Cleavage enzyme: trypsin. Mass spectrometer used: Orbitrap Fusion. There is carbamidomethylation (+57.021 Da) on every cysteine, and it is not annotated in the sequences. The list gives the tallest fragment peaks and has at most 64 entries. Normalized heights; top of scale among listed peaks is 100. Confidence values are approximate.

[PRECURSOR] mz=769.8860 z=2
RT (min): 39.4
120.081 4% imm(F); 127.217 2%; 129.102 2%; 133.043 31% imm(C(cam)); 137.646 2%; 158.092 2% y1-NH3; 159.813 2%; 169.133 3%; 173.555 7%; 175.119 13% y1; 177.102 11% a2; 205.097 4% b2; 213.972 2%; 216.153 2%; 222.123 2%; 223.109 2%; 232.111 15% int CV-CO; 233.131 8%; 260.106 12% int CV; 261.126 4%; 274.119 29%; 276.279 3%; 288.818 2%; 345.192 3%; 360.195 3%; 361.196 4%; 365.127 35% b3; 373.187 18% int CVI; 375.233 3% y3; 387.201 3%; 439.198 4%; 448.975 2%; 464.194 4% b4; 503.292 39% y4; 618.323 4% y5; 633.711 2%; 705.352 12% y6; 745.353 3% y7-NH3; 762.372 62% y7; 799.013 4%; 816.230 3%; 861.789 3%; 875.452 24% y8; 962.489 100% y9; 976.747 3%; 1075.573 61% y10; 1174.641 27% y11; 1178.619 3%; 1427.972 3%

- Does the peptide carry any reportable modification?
  No, nothing to report.

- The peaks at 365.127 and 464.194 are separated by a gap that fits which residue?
  A gap of 99.067 fits valine (V), residue mass 99.068.

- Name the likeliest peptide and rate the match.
  1. GFCVISLGSDQSIR 0.99

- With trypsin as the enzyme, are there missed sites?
  None.

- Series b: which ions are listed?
  b2, b3 and b4.